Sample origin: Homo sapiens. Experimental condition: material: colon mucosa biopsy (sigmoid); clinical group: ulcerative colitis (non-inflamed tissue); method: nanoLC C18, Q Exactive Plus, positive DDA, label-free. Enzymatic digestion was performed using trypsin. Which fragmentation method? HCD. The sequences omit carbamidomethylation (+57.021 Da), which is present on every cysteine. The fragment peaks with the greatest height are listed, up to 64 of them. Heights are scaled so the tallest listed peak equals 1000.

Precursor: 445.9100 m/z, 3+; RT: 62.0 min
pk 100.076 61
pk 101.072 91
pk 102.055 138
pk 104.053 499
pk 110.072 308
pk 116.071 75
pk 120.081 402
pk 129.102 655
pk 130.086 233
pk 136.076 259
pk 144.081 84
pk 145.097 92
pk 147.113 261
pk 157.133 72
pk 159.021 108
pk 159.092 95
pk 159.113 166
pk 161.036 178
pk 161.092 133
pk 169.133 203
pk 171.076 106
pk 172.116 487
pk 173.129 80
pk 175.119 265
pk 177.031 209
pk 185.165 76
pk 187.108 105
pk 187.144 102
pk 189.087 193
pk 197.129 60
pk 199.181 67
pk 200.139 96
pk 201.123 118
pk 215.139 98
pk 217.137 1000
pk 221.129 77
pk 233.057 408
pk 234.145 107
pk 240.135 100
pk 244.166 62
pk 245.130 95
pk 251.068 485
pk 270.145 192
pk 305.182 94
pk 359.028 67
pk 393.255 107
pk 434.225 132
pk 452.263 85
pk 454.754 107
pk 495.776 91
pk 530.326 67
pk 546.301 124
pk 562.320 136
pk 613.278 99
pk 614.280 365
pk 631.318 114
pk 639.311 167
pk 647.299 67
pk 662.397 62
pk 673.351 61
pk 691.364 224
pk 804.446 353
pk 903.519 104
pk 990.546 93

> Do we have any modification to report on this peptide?
None to report.

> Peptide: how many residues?
Peptide length = 12 residues.

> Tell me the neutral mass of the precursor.
That works out to 1334.708 Da: (m/z − 1.00728) × 3.

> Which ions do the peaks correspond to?
147.113 y(1)
234.145 y(2)
305.182 y(3)
434.225 y(4)
562.320 y(5)
691.364 y(6)
804.446 y(7)
903.519 y(8)
452.263 y(8)++
990.546 y(9)
495.776 y(9)++
546.301 y(10)++
245.130 b(2)
129.102 y(1)-H2O
130.086 y(1)-NH3
673.351 y(6)-H2O
217.137 a(2)
102.055 immonium E
104.053 immonium M

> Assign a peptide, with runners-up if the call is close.
MITSVLEKEASK
Reliability: almost certain
Alternative assignments: -

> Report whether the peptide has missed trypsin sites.
Missed sites: 1, after K8.